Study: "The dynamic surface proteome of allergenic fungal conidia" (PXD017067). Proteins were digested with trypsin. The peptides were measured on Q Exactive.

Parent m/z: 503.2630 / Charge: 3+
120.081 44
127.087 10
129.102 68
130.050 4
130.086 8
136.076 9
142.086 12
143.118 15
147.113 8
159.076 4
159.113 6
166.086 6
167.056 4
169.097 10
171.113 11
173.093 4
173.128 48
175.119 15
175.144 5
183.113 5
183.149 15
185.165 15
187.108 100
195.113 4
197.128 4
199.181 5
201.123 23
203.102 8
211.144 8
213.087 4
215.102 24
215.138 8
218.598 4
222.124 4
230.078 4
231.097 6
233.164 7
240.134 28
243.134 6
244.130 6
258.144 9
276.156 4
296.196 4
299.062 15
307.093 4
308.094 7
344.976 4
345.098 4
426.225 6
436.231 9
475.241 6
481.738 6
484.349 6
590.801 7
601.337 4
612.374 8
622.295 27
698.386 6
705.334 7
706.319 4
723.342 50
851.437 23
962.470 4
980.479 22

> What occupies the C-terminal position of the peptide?
R, that is, arginine.

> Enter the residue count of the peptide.
Its length is 13 residues.

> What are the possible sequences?
DVISIEKTGENFR (confident)

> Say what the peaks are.
175.119 is y1 | 436.231 is y3 | 622.295 is y5 | 723.342 is y6 | 851.437 is y7 | 426.225 is y7(2+) | 980.479 is y8 | 590.801 is y10(2+) | 215.102 is b2 | 705.334 is y6-18 | 706.319 is y6-17 | 962.470 is y8-18 | 481.738 is y8-18(2+) | 187.108 is a2 | 159.076 is internal-TG | 173.128 is internal-IS-28 | 183.113 is internal-IS-18 | 201.123 is internal-IS | 215.138 is internal-IE-28 | 240.134 is internal-EK-18 | 243.134 is internal-IE | 258.144 is internal-EK | 120.081 is imm(F)

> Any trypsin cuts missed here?
1, after K7.

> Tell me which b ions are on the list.
b2.

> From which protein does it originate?
40S ribosomal protein S4 (AA0117_g1946, A0A177E256, Alternaria alternata), residues 88 to 100 (not unique: other genes encoding it, 1).